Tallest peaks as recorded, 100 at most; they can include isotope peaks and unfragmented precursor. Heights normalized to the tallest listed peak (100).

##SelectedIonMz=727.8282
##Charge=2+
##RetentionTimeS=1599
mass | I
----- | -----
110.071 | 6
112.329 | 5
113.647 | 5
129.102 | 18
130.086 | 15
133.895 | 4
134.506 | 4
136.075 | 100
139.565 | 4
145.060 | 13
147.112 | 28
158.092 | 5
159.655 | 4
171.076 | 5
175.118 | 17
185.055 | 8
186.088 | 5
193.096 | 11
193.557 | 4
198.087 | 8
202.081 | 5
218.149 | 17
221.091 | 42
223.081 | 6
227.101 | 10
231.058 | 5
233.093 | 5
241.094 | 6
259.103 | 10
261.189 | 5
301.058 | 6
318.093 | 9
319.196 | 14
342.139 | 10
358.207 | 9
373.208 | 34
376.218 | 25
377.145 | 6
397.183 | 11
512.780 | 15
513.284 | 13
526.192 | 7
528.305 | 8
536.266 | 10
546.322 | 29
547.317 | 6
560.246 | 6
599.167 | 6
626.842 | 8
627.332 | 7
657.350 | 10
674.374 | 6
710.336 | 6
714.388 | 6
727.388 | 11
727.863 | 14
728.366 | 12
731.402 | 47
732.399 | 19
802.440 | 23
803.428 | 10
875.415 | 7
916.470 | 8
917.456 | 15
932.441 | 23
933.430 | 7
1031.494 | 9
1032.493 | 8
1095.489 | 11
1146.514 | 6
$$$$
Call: GSNTYGPNQYPEK
Match confidence: confident
Modified residues: none
Chemical formula: C63H91N17O23
Theoretical neutral mass: 1453.6474 Da
Share of listed intensity explained: 34%
Backbone bonds with an ion: 8 of 12
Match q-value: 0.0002
Protein match: dTDP-glucose 4,6-dehydratase (rmlB, A0A0K2GGY4)
Protein positions: 174-186
Residues the ladder does not order: G1-S2, P7-Q9, P11-E12
Fragment assignments: 147.112 [y1]; 373.208 [y3]; 536.266 [y4]; 875.415 [y7]; 932.441 [y8]; 1095.489 [y9]; 145.060 [b2]; 259.103 [b3]; 129.102 [y1-H2O]; 130.086 [y1-NH3]; 241.094 [b3-H2O]; 342.139 [b4-H2O]; 397.183 [internal GPNQ]; 136.075 [Y immonium]

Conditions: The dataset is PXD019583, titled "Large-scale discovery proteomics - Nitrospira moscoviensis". Material from Nitrospira moscoviensis was analysed. Experimental condition: run type: fraction series; strain: M-1; genome: NZ_CP011801.1; material: cells; medium: NOB mineral salts medium with nitrite; setting: membrane bioreactor, steady state; extract: soluble protein fraction, high pH reversed-phase fractionated; fraction: high pH fraction 2. Proteolysis was carried out with trypsin. Note that the instrument was Q Exactive.